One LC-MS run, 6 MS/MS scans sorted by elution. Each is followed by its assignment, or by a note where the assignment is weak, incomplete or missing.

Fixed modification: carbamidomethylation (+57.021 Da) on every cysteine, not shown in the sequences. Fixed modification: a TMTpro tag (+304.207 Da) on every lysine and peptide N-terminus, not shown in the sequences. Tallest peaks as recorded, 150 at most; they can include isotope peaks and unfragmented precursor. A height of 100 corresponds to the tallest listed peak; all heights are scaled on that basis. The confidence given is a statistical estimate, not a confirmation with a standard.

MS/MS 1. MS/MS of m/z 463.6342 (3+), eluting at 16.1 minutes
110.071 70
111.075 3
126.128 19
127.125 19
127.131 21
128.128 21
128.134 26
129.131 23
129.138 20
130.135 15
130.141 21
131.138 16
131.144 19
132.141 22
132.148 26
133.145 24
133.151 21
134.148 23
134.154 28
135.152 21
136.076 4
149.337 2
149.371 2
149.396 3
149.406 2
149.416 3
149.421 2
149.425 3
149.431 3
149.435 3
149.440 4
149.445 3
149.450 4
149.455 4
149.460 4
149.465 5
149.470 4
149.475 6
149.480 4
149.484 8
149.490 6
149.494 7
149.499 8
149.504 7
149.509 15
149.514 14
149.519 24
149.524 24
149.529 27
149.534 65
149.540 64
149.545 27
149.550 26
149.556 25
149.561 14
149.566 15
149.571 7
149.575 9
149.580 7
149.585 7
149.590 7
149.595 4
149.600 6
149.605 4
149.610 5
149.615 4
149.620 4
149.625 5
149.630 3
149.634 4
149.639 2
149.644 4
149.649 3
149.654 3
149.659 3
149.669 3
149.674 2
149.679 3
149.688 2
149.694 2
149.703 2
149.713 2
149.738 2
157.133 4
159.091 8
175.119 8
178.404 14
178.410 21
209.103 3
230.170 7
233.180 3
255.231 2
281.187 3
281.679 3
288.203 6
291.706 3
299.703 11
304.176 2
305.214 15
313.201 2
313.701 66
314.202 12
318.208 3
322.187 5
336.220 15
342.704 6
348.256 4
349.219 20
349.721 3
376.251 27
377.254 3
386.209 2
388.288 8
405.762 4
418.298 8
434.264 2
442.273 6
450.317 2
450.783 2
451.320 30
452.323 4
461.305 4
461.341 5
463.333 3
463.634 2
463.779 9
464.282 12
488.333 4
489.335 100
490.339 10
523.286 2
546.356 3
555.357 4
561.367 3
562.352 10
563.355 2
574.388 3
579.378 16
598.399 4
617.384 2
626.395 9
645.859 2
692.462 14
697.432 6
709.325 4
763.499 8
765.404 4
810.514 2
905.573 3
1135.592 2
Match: ALHALQK - 85%
Chemical formula: C51[13C]14H111N13[15N]4O15
Backbone bonds with an ion: 6 of 6
From protein: Protein AF-17 (MLLT6, P55198)
Protein positions: 725-731
Labelled peaks: 451.320 is y1, 579.378 is y2, 692.462 is y3, 763.499 is y4, 450.783 is y5++, 376.251 is b1, 489.335 is b2, 626.395 is b3, 313.701 is b3++, 697.432 is b4, 349.219 is b4++, 810.514 is b5, 405.762 is b5++, 561.367 is y2-H2O, 562.352 is y2-NH3, 281.679 is y2-NH3++, 442.273 is y5-NH3++, 348.256 is a1, 461.341 is a2, 598.399 is a3, 463.634 is precursor+++, 322.187 is internal-LHA, 110.071 is immonium H, 305.214 is cleaved tag, 126.128 is tag reporter, 127.125 is tag reporter, 127.131 is tag reporter, 128.128 is tag reporter, 128.134 is tag reporter, 129.131 is tag reporter, 129.138 is tag reporter, 130.135 is tag reporter, 130.141 is tag reporter, 131.138 is tag reporter, 131.144 is tag reporter, 132.141 is tag reporter, 132.148 is tag reporter, 133.145 is tag reporter, 133.151 is tag reporter, 134.148 is tag reporter, 134.154 is tag reporter, 135.152 is tag reporter, 111.075 is immonium H isotope, 314.202 is b3++ isotope, 349.721 is b4++ isotope, 377.254 is b1 isotope, 452.323 is y1 isotope, 490.339 is b2 isotope, 563.355 is y2-NH3 isotope

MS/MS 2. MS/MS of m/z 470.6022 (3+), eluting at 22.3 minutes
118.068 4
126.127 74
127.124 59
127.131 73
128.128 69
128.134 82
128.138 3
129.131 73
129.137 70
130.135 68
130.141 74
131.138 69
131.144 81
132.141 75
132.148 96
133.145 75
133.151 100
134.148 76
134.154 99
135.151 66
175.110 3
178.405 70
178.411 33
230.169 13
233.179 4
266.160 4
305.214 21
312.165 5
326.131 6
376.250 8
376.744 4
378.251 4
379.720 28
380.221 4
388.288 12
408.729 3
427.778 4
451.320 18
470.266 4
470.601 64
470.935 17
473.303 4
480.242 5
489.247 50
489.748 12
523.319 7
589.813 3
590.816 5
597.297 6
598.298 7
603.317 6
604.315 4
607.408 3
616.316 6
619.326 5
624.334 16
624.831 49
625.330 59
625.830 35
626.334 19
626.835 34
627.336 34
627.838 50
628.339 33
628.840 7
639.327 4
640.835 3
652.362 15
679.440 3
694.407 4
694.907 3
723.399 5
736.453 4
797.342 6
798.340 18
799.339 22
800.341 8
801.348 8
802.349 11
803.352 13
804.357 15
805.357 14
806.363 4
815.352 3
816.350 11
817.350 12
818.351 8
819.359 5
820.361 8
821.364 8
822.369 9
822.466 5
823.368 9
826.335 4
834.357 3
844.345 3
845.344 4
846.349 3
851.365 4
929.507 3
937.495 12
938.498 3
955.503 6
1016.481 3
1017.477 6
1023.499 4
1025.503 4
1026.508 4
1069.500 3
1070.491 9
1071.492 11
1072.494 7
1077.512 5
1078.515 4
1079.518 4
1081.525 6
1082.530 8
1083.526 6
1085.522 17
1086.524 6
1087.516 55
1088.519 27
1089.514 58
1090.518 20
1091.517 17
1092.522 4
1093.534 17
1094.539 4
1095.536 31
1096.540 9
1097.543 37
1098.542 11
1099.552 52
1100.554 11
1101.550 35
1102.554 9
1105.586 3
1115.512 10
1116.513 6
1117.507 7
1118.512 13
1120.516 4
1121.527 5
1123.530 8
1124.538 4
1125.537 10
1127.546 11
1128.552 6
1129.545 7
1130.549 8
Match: no reliable match

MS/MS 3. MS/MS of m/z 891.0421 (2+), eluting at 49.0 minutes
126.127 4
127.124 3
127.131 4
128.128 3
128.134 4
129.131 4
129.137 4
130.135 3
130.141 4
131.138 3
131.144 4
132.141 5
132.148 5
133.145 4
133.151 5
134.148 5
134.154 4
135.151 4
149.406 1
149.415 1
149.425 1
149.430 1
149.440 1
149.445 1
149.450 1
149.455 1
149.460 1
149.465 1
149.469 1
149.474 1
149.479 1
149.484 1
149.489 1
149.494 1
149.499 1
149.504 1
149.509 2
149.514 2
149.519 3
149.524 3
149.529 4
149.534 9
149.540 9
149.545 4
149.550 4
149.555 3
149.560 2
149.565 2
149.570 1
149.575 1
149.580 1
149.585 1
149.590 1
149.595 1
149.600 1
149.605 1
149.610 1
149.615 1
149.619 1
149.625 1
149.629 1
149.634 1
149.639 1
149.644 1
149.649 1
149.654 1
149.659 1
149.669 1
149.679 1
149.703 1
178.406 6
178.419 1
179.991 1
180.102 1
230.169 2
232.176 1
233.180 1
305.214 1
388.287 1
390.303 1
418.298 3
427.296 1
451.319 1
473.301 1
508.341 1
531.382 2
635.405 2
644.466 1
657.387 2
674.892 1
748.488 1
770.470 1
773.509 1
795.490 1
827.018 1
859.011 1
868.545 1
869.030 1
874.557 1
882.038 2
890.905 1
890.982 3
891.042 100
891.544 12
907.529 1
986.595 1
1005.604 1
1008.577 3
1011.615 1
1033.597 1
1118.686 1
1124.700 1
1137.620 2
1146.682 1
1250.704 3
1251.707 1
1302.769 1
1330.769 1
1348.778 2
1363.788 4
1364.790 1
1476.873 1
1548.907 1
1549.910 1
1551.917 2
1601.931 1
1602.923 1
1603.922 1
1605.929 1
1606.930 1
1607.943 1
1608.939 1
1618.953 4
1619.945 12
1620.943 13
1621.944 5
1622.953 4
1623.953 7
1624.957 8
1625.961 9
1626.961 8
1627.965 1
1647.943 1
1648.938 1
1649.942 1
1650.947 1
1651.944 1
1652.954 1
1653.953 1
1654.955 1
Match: LLLEM[Oxidation]EAIPK - 30%
Labelled peaks: 451.319 is y1, 1008.577 is y6, 1137.620 is y7, 1250.704 is y8, 1363.788 is y9, 418.298 is b1, 531.382 is b2, 644.466 is b3, 773.509 is b4, 1330.769 is b9, 390.303 is a1, 1302.769 is a9, 882.038 is precursor-H2O++, 891.042 is precursor++, 305.214 is cleaved tag, 126.127 is tag reporter, 127.124 is tag reporter, 127.131 is tag reporter, 128.128 is tag reporter, 128.134 is tag reporter, 129.131 is tag reporter, 129.137 is tag reporter, 130.135 is tag reporter, 130.141 is tag reporter, 131.138 is tag reporter, 131.144 is tag reporter, 132.141 is tag reporter, 132.148 is tag reporter, 133.145 is tag reporter, 133.151 is tag reporter, 134.148 is tag reporter, 134.154 is tag reporter, 135.151 is tag reporter, 891.544 is precursor++ isotope, 1251.707 is y8 isotope, 1364.790 is y9 isotope

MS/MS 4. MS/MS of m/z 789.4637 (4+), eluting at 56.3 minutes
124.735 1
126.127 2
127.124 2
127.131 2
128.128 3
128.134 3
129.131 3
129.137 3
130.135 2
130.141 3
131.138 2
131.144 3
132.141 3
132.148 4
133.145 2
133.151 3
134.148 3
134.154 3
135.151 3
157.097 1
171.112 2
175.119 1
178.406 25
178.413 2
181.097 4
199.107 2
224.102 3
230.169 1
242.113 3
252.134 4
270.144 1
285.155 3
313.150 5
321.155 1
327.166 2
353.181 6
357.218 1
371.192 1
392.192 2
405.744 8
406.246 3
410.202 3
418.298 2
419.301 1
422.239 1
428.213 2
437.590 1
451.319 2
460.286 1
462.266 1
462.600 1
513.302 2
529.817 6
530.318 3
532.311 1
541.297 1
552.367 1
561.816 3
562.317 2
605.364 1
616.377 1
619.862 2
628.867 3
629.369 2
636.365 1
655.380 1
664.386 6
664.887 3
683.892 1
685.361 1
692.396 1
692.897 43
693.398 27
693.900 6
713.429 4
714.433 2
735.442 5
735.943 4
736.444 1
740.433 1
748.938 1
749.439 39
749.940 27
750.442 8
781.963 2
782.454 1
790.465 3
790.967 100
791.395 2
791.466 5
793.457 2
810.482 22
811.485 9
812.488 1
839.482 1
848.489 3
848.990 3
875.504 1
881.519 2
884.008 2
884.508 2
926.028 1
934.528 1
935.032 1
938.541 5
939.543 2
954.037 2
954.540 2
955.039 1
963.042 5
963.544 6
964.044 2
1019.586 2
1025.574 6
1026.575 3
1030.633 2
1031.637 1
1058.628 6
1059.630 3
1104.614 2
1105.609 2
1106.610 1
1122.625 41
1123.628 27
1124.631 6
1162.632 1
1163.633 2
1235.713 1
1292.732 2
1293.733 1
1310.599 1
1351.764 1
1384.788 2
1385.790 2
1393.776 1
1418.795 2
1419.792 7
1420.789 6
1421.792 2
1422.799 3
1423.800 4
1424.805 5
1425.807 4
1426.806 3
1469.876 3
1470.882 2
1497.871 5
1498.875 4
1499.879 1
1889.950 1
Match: no peptide assigned

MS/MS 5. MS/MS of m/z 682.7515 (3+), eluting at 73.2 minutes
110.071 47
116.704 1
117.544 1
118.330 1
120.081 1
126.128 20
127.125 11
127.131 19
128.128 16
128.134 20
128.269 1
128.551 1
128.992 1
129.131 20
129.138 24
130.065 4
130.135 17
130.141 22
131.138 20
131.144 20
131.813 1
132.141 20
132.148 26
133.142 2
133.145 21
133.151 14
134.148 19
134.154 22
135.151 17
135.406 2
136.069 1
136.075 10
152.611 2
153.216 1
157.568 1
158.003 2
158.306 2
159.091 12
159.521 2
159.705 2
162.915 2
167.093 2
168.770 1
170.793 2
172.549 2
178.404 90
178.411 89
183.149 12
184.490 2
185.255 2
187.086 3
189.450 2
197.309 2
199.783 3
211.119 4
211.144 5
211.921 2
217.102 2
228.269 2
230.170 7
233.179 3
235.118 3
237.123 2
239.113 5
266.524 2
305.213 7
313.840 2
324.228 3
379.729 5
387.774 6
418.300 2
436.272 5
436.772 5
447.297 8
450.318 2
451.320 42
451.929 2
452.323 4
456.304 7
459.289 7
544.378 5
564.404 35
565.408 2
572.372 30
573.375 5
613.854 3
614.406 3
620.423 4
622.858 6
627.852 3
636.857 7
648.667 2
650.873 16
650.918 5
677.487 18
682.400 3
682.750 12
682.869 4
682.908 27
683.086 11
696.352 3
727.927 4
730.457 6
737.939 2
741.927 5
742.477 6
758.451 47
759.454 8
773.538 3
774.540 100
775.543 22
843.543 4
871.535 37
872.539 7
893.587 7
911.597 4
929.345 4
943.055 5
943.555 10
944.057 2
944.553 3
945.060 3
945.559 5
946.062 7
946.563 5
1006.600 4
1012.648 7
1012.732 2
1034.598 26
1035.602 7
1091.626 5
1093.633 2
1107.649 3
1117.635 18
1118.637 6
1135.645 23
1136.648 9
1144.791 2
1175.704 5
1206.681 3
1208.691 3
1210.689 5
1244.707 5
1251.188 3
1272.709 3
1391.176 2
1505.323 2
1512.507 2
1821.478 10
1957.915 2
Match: no confident match

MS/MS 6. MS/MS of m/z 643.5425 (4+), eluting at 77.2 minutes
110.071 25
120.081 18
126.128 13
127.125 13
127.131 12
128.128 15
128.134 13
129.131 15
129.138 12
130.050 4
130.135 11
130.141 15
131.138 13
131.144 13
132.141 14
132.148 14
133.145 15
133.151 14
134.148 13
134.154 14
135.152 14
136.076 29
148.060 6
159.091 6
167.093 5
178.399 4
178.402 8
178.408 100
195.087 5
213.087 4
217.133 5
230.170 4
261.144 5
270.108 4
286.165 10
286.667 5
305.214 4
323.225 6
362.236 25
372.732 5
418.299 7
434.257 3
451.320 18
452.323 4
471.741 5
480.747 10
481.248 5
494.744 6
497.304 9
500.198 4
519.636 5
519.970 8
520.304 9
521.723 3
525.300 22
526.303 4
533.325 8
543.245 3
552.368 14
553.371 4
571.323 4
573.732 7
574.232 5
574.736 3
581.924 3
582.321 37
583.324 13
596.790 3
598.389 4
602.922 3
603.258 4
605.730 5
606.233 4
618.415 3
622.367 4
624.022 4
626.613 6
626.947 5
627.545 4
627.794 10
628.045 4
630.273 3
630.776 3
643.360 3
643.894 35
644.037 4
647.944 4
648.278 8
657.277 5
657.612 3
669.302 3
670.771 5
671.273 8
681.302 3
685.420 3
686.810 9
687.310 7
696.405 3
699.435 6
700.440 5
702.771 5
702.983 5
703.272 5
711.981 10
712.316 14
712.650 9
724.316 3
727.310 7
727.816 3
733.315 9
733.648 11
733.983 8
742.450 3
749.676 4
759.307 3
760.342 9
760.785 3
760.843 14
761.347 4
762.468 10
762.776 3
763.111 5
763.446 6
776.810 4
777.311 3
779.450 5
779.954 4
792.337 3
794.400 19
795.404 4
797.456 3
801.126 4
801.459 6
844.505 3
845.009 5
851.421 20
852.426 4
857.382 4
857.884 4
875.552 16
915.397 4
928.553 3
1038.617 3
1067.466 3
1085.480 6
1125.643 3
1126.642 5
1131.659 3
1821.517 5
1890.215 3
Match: not identified

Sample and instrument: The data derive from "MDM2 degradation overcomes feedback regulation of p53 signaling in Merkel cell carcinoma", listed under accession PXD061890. This sample is of Homo sapiens origin. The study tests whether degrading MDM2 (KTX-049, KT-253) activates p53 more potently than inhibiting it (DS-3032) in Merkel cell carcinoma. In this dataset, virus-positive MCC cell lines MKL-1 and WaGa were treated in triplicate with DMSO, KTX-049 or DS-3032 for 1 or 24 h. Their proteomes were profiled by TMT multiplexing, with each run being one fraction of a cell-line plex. Enzymatic digestion was performed using trypsin. For these measurements the instrument was Orbitrap Fusion Lumos and fragmentation was done by HCD.